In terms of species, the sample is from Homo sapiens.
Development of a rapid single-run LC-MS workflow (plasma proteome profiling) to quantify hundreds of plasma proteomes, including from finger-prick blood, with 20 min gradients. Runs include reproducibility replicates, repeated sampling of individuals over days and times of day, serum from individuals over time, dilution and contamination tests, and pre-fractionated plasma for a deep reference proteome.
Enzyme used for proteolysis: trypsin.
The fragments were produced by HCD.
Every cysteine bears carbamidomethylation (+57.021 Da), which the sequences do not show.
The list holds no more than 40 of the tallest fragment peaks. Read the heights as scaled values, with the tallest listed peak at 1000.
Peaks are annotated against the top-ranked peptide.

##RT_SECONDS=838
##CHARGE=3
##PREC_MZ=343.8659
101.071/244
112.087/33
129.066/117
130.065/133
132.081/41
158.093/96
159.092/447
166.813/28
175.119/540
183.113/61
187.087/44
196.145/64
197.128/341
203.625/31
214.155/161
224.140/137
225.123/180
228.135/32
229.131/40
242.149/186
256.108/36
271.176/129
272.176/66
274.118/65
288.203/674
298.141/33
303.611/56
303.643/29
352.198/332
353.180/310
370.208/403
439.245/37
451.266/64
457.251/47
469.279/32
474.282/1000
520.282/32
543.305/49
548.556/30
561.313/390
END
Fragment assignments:
y1 +R: 175.119
y2 +L: 288.203
y3 +W: 474.282
y4 +S: 561.313
y7++ +IQV: 451.266
b2 +QI: 242.149
b3 +Q: 370.208
b4 +V: 469.279
y1-NH3: 158.093
y2-NH3: 271.176
y3-NH3: 457.251
y3-NH3++: 229.131
y4-H2O: 543.305
b2-H2O: 224.140
b2-NH3: 225.123
b3-H2O: 352.198
b3-NH3: 353.180
a1: 101.071
a2: 214.155
int QV: 228.135
int SW-H2O: 256.108
int SW: 274.118
imm R-NH3: 112.087
imm W: 159.092
Sequence: QIQVSWLR - confident
Modified residues: none
Backbone bonds with an ion: 7 of 7